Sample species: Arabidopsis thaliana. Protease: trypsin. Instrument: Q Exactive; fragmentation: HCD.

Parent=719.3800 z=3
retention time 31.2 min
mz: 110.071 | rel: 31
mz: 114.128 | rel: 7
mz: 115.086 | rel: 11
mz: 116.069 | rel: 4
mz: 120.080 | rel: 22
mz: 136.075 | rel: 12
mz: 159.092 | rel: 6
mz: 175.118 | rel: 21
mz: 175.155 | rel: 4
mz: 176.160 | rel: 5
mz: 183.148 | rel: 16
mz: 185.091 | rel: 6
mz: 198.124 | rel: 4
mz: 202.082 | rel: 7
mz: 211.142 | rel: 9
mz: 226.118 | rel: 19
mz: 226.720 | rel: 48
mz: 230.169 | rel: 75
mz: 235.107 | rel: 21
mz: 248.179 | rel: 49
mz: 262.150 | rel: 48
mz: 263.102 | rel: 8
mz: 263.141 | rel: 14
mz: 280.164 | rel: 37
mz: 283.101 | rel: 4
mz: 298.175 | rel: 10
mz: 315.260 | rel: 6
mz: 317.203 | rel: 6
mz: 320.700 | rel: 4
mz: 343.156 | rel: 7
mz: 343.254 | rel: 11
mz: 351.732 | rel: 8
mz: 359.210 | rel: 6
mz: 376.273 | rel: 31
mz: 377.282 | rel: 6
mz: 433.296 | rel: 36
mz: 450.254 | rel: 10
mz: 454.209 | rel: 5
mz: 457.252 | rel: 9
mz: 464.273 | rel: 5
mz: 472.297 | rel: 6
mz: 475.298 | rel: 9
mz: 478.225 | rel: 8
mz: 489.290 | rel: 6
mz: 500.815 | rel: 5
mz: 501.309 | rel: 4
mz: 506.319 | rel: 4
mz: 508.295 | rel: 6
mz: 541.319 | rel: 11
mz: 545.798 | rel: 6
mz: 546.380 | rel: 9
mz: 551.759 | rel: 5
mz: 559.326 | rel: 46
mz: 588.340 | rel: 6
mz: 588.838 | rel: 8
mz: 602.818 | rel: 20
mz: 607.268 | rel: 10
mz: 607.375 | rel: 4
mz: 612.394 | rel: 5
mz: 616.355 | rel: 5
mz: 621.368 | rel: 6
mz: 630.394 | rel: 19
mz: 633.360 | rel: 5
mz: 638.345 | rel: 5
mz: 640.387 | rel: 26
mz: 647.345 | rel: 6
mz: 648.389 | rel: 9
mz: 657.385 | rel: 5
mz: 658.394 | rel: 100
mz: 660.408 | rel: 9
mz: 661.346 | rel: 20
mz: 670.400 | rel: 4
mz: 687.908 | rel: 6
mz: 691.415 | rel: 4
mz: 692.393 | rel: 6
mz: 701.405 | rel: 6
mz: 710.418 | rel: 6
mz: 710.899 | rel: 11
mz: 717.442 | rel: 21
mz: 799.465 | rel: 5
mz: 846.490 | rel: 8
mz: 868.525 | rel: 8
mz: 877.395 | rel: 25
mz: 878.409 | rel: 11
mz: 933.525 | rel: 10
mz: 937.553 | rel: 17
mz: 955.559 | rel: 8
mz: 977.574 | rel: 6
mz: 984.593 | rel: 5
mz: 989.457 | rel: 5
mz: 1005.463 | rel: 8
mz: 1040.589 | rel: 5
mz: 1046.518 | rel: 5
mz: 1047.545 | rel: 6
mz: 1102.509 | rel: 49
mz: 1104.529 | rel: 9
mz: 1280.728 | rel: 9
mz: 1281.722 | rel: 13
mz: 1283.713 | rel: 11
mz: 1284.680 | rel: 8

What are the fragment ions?
175.118: y1
230.169: cleaved tag
262.150: y2
280.164: int. PIS-H2O
298.175: int. PIS
343.156: int. NVE
359.210: b1
472.297: b2
478.225: y4
541.319: b3-H2O
551.759: y10(2+)
559.326: b3
607.268: y5
630.394: a4
640.387: b4-H2O
658.394: b4
868.525: b6
877.395: y8
878.409: y8 M+1
937.553: b7-H2O
955.559: b7
1005.463: y9
1102.509: y10

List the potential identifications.
[+229.1629]-ELSVPISVPQGNVETDSR (99%)

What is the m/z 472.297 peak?
The m/z 472.297 peak is b2, meaning the first 2 residues (EL), charge 1+.

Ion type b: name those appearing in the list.
b1, b2, b3, b4, b6 and b7.